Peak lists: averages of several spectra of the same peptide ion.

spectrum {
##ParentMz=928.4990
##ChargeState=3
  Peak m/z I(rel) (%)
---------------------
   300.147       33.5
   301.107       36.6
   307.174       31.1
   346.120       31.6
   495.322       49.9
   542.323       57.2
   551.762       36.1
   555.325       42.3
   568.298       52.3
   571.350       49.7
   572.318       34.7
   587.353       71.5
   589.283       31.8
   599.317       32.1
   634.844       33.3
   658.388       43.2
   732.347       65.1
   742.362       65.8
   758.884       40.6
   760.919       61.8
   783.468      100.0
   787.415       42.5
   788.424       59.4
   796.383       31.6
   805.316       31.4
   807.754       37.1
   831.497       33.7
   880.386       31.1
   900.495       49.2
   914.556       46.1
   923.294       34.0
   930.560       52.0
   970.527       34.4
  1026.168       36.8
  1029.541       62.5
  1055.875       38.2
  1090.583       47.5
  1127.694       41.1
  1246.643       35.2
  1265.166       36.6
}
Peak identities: int ADL at 300.147 | int SEE at 346.120 | b5+ at 542.323 | y5+ at 587.353 | y6+ at 658.388 | y14++ at 758.884 | b8+ at 783.468 | y7+ at 787.415 | y8+ at 900.495 | y9+ at 1029.541
Leading candidate: PVVFVGALPSAAASISASEELEADLLAR, high
Modified residues: none | Matched intensity: 30% | Cleavages seen: 8 of 27

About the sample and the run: The sample comes from Zea mays. Ion dissociation was performed by CID.